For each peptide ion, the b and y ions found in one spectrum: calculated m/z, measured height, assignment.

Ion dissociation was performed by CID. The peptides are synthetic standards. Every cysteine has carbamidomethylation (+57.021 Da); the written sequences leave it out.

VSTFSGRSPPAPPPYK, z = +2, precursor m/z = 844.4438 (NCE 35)
[288.155,1][b3]  [310.176,2][y2]  [407.229,8][y3]  [435.224,1][b4]
[460.235,1][b9²⁺]  [477.258,1][y9²⁺]  [504.282,17][y4]  [508.762,1][b10²⁺]
[522.256,1][b5]  [544.280,1][b11²⁺]  [555.309,1][y10²⁺]  [579.277,1][b6]
[592.807,2][b12²⁺]  [601.334,56][y5]  [627.336,4][y12²⁺]  [641.333,5][b13²⁺]
[672.372,2][y6]  [689.859,3][b14²⁺]  [700.870,3][y13²⁺]  [735.378,7][b7]
[751.394,10][y14²⁺]  [769.424,11][y7]  [771.391,6][b15²⁺]  [794.910,5][y15²⁺]
[822.410,20][b8]  [866.477,9][y8]  [919.463,1][b9]  [953.509,5][y9]
[1016.516,2][b10]  [1087.553,100][b11]  [1109.610,1][y10]  [1166.632,4][y11]
[1184.606,10][b12]  [1253.664,3][y12]  [1281.659,2][b13]  [1400.732,1][y13]
[1501.780,1][y14]  [1541.775,2][b15]

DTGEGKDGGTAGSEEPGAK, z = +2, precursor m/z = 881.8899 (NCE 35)
[274.103,1][b3]  [275.171,1][y3]  [372.224,41][y4]  [403.146,2][b4]
[409.170,1][b9²⁺]  [423.204,1][y9²⁺]  [460.167,2][b5]  [495.212,1][b11²⁺]
[501.267,7][y5]  [502.238,1][y11²⁺]  [530.749,1][y12²⁺]  [567.239,1][b13²⁺]
[588.262,6][b6]  [630.309,2][y6]  [652.310,4][y14²⁺]  [680.821,26][y15²⁺]
[696.281,1][b15²⁺]  [703.289,18][b7]  [717.341,6][y7]  [744.808,1][b16²⁺]
[745.342,3][y16²⁺]  [760.311,2][b8]  [774.363,40][y8]  [808.837,3][b18²⁺]
[817.332,2][b9]  [824.376,100][y18²⁺]  [845.400,13][y9]  [918.380,3][b10]
[946.448,7][y10]  [989.417,10][b11]  [1003.469,7][y11]  [1046.438,3][b12]
[1060.491,42][y12]  [1133.471,2][b13]  [1175.517,36][y13]  [1262.513,5][b14]
[1303.612,2][y14]  [1360.634,5][y15]  [1391.556,27][b15]  [1488.609,1][b16]
[1489.677,1][y16]  [1545.630,1][b17]  [1546.698,1][y17]  [1616.667,3][b18]

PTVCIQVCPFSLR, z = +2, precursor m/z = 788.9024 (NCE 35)
[288.203,2][y2]  [298.176,3][b3]  [375.235,8][y3]  [390.197,1][y6²⁺]
[458.207,13][b4]  [522.303,3][y4]  [560.303,1][y9²⁺]  [571.291,15][b5]
[619.356,62][y5]  [640.318,5][y10²⁺]  [689.852,8][y11²⁺]  [699.349,21][b6]
[740.376,1][y12²⁺]  [779.387,100][y6]  [798.418,11][b7]  [878.455,58][y7]
[958.448,18][b8]  [1006.514,88][y8]  [1055.501,1][b9]  [1119.598,35][y9]
[1202.570,6][b10]  [1279.629,35][y10]  [1289.602,3][b11]  [1378.697,10][y11]
[1402.686,3][b12]  [1479.745,1][y12]

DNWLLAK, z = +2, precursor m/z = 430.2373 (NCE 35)
[147.113,12][y1]  [218.150,36][y2]  [230.077,35][b2]  [315.702,3][y5²⁺]
[331.234,31][y3]  [372.724,6][y6²⁺]  [416.156,17][b3]  [444.318,32][y4]
[529.241,17][b4]  [630.397,100][y5]  [642.325,25][b5]  [713.362,12][b6]
[744.440,1][y6]

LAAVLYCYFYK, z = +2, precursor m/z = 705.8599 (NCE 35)
[256.166,11][b3]  [310.176,12][y2]  [355.234,23][b4]  [390.673,1][y5²⁺]
[457.245,11][y3]  [468.318,26][b5]  [528.747,5][y7²⁺]  [578.281,2][y8²⁺]
[613.799,11][y9²⁺]  [620.308,12][y4]  [631.381,17][b6]  [649.318,2][y10²⁺]
[780.339,29][y5]  [791.412,7][b7]  [943.402,100][y6]  [954.475,9][b8]
[1056.486,74][y7]  [1101.544,15][b9]  [1155.554,14][y8]  [1226.591,14][y9]
[1264.607,9][b10]  [1297.629,2][y10]